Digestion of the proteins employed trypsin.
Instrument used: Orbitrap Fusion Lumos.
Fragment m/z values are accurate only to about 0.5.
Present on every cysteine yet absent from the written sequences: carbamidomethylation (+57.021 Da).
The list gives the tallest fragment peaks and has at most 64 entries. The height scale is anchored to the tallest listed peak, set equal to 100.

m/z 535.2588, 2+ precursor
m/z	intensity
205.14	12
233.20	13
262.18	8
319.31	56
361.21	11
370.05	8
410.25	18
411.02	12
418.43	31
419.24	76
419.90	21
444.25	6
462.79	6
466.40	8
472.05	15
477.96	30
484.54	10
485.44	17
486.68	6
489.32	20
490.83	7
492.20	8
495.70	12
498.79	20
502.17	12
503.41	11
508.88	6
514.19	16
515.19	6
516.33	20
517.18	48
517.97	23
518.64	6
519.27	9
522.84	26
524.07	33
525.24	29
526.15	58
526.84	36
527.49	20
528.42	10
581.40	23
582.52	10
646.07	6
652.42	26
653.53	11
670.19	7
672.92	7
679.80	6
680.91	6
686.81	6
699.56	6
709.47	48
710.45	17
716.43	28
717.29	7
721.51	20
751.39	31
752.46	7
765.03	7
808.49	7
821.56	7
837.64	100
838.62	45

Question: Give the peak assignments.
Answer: 205.14: a2+, 233.20: b2+, 262.18: y2+, 319.31: y3+, 361.21: b3+, 418.43: y4+, 419.24: y7++, 489.32: b4+, 526.15: precursor-H2O++, 581.40: y5+, 582.52: y5+ isotope, 652.42: b5+, 653.53: b5+ isotope, 709.47: y6+, 710.45: y6+ isotope, 751.39: b6+, 752.46: b6+ isotope, 808.49: b7+, 837.64: y7+, 838.62: y7+ isotope

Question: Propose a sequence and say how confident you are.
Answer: TMQQYVGSR - 99%

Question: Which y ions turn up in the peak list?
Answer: y2, y3, y4, y5, y6 and y7.

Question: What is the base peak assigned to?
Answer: Identity of m/z 837.64: y7+ - the last 7 residues (QQYVGSR), charge 1+.

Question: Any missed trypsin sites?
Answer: Zero.